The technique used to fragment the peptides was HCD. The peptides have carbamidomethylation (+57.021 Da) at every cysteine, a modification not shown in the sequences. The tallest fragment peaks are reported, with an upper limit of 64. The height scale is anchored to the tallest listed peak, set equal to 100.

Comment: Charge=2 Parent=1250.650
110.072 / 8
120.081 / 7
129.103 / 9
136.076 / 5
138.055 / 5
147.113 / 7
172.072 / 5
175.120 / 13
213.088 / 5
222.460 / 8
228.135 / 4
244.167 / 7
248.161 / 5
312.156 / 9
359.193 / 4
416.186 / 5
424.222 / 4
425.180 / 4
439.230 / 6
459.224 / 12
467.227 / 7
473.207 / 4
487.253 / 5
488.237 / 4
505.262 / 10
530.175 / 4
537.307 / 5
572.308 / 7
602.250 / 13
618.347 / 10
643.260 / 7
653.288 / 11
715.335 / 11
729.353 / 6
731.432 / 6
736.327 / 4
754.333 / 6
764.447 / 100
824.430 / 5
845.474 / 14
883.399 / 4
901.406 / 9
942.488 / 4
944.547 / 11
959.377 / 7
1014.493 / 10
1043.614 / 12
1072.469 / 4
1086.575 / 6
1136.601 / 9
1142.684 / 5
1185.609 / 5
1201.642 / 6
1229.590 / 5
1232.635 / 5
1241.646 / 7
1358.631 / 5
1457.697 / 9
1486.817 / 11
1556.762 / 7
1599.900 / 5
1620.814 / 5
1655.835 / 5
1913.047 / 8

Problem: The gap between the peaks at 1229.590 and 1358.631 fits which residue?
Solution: The observed gap, 129.041, agrees with the residue mass of glutamate (E), 129.043.

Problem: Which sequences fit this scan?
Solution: IDTHGETFLSQEVVVNLLQETK
Est. probability: 0.99

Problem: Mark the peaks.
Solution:
ion	m/z
imm H	110.072
imm F	120.081
y1-H2O	129.103
y1	147.113
int. NL	228.135
y2	248.161
b3-H2O	312.156
y3-H2O	359.193
int. THGE	425.180
a4	439.230
b4	467.227
y4-H2O	487.253
y4-NH3	488.237
y4	505.262
y5	618.347
b6	653.288
b13++	729.353
y6	731.432
b7-H2O	736.327
b7	754.333
y7	845.474
b8-H2O	883.399
b8	901.406
y8	944.547
b9	1014.493
y9	1043.614
y20++	1136.601
y10	1142.684
y21-NH3++	1185.609
b11	1229.590
prec-H2O++	1241.646
b12	1358.631
b13	1457.697
y13	1486.817
b14	1556.762
y14	1599.900
b15	1655.835

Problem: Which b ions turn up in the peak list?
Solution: b4, b6, b7, b8, b9, b11, b12, b13, b14 and b15.